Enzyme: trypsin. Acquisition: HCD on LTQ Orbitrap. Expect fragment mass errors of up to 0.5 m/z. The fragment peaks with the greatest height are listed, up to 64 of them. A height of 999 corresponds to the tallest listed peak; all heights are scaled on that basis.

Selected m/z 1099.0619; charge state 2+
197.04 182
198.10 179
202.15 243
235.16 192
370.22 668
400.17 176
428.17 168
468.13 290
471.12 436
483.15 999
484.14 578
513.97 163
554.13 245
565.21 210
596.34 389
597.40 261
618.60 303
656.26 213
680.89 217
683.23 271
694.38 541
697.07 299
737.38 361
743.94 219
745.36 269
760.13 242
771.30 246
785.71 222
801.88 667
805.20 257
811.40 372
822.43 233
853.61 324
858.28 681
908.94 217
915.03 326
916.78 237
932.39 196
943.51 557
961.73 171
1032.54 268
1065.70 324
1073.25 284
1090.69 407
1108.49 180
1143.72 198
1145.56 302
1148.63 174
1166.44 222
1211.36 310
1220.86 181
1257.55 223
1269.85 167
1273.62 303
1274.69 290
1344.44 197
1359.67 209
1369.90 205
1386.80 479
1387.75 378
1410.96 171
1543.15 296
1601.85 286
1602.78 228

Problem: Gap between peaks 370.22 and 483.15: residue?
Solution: Difference 112.93, in line with leucine or isoleucine (L/I) (residue mass 113.08).

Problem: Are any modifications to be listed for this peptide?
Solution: Yes, the peptide carries cyclisation to pyroglutamate on the N-terminus.

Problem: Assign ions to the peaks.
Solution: 565.21 (y5); 694.38 (y6 +E); 822.43 (y7 +Q); 1145.56 (y10 +VSH); 1273.62 (y11 +Q); 1386.80 (y12 +I); 1601.85 (y14 +SQ); 801.88 (y14^2+); 858.28 (y15^2+ +L); 370.22 (b3 +[Gln->pyro-Glu]-QEE); 483.15 (b4 +L); 596.34 (b5 +L); 683.23 (b6 +S); 811.40 (b7 +Q); 400.17 (y4-H2O); 1274.69 (y11 isotope); 1387.75 (y12 isotope); 1602.78 (y14 isotope)

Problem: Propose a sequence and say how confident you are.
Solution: [Gln->pyro-Glu]-QEELLSQIQVSHQEFSALK, very strong

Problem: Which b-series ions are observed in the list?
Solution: b3, b4, b5, b6 and b7.